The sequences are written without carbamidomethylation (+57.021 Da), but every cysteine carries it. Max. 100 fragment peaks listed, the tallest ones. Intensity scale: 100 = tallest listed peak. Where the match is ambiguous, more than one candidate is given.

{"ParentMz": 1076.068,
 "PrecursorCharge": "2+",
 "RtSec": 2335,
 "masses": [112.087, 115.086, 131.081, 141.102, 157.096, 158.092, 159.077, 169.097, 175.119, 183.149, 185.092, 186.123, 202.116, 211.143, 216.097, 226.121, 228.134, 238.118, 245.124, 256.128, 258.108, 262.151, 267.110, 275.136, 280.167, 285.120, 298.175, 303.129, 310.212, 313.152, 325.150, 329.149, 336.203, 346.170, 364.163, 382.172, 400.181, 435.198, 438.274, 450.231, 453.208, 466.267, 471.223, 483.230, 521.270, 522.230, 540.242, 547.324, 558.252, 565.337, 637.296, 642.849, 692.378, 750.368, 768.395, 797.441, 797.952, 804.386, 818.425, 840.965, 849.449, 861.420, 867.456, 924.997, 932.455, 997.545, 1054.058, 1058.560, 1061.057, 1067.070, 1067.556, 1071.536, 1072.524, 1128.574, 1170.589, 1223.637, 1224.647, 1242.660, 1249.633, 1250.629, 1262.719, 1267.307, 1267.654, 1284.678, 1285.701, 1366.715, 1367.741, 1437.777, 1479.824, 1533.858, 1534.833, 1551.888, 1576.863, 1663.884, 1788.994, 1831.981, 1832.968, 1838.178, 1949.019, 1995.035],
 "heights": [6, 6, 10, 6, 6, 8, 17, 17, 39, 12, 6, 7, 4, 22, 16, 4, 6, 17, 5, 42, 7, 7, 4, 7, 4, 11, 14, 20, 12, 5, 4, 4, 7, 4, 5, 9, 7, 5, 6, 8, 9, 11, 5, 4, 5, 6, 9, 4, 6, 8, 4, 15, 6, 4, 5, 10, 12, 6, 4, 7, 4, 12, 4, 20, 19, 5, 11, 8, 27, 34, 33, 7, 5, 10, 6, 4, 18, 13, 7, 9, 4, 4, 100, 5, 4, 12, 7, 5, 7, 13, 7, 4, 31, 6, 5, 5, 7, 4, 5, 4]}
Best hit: SAGSPASPLVPVRAGPWASTSR (confidence 99%)
Mods: none
Intensity explained: 73%
Backbone bonds with an ion: 15 of 21
Measured neutral mass: 2150.121 Da
Residues the ladder does not order: S1-A2, P8-L9, P11-R13, P16-W17, S19-T20
Assignments: 112.087 -> Imm-R-NH3; 131.081 -> a(2); 141.102 -> internal PA-CO; 157.096 -> internal SP-CO; 158.092 -> y(1)-NH3; 159.077 -> b(2); 169.097 -> internal PA; 175.119 -> y(1); 183.149 -> internal PL-CO; 185.092 -> internal SP; 211.143 -> internal PL; 216.097 -> b(3); 226.121 -> internal AGP; 238.118 -> internal SPA-H2O; 245.124 -> y(2)-NH3; 256.128 -> internal SPA; 262.151 -> y(2); 275.136 -> a(4); 280.167 -> internal SPL-H2O; 285.120 -> b(4)-H2O; 298.175 -> internal SPL; 303.129 -> b(4); 310.212 -> internal PLV; 313.152 -> internal AGSP; 346.170 -> y(3)-NH3; 382.172 -> b(5)-H2O; 400.181 -> b(5); 450.231 -> y(4); 453.208 -> b(6)-H2O; 466.267 -> internal PASPL; 471.223 -> b(6); 521.270 -> y(5); 540.242 -> b(7)-H2O; 558.252 -> b(7); 565.337 -> internal PASPLV; 637.296 -> b(8)-H2O; 642.849 -> y(12)++; 692.378 -> y(13)++; 750.368 -> b(9)-H2O; 768.395 -> b(9); 797.441 -> y(15)++; 804.386 -> y(7); 840.965 -> y(16)++; 849.449 -> b(10)-H2O; 861.420 -> y(8); 867.456 -> b(10); 924.997 -> y(18)++; 932.455 -> y(9); 1067.070 -> p-H2O++; 1067.556 -> p-NH3++; 1071.536 -> y(10)-NH3; 1170.589 -> y(11)-NH3; 1267.654 -> y(12)-NH3; 1284.678 -> y(12); 1366.715 -> y(13)-NH3; 1479.824 -> y(14)-NH3; 1576.863 -> y(15)-NH3; 1663.884 -> y(16)-NH3; 1831.981 -> y(18)-NH3

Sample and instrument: Sample conditions: run type: standard. Fragmentation | HCD. No biological sample was used; the peptides were synthesised.